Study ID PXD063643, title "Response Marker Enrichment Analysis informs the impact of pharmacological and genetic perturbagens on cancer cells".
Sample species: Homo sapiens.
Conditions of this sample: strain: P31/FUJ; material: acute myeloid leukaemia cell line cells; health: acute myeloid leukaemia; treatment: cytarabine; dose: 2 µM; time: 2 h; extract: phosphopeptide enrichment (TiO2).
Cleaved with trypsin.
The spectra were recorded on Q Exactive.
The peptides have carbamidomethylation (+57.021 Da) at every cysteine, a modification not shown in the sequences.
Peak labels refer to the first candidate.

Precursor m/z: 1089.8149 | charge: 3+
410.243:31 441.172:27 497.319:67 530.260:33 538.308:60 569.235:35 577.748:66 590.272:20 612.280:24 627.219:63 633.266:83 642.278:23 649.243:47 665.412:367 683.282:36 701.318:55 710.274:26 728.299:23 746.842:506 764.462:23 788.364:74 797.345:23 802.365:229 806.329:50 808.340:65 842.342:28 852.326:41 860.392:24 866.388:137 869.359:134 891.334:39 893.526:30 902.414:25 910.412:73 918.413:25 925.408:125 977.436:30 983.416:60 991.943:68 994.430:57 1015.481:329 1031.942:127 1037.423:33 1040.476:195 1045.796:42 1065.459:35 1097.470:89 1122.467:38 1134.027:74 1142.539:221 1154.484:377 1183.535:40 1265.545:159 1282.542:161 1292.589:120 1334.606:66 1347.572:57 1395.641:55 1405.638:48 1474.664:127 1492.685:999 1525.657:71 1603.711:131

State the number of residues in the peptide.
The peptide is 29 residues long.

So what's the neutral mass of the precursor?
3266.423 Da, found by subtracting 1.00728 from the m/z and multiplying the difference by 3.

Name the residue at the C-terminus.
Lysine, symbol K.

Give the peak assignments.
{"y4": 530.260, "y6 +GN": 701.318, "y7 +S": 788.364, "y8 +H": 925.408, "y10 +GD": 1097.470, "y11 +G": 1154.484, "y11^2+": 577.748, "y12 +Q": 1282.542, "y13 +L": 1395.641, "y14 +P": 1492.685, "y14^2+": 746.842, "y17^2+ +AQQ": 910.412, "y19^2+ +PI": 1015.481, "y25^2+": 1405.638, "y12-NH3^2+": 633.266, "y14-H2O": 1474.664, "y15-NH3": 1603.711, "y15-NH3^2+": 802.365, "y16-NH3^2+": 866.388, "y22-H3PO4^2+": 1142.539, "y24-H3PO4^2+": 1292.589, "b4-NH3": 441.172, "b5-NH3": 569.235, "b6-NH3": 683.282, "b7-NH3": 869.359}

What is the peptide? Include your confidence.
QTNNQNWGS(ph)QPIAQQPLQGGDHSGNYGYK
Probability correct: 99%
Alternative assignments: nothing close

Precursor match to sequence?
The mass error is +1.9 ppm, as the calculated m/z is 1089.8128.

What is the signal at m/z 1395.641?
Ion: y13. m/z: 1395.641. Corresponds to the last 13 residues (LQGGDHSGNYGYK), charge 1+.

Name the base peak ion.
The m/z 1492.685 peak is y14, meaning the last 14 residues (PLQGGDHSGNYGYK), charge 1+.